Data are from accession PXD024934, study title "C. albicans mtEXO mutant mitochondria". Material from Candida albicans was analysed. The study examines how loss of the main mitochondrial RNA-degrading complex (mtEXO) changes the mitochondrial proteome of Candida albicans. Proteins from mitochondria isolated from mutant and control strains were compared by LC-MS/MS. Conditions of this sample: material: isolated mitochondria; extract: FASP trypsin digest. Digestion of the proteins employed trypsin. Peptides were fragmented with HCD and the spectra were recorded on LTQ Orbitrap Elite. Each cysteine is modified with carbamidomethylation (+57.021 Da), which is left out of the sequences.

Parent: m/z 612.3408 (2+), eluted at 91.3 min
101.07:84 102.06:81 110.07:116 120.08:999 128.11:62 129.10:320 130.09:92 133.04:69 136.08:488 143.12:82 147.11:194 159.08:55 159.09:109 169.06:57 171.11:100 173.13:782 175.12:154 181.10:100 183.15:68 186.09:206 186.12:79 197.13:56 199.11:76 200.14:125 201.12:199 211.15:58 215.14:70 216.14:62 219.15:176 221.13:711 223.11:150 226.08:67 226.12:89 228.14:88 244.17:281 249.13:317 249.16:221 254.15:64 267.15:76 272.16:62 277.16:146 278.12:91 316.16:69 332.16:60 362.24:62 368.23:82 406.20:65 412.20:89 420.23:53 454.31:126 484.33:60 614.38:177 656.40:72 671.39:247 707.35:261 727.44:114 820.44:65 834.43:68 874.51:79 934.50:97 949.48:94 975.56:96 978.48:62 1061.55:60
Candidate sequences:
  TFTFATTPLPK: secure, 99%
Theoretical neutral mass: 1222.6598 Da | Intensity explained: 36% | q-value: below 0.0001 | Taxon: Candida albicans
Peak annotations: 120.08 F immonium, 129.10 y1-H2O, 130.09 y1-NH3, 147.11 y1, 221.13 a2, 244.17 y2, 249.13 b2, 332.16 b3-H2O, 454.31 y4, 656.40 y6, 727.44 y7, 874.51 y8, 975.56 y9
Probable co-eluting peptide: LYELPFSSNR [z=2] - 175.12 y1, 277.16 b2, 406.20 b3, 707.35 y6, 820.44 y7, 949.48 y8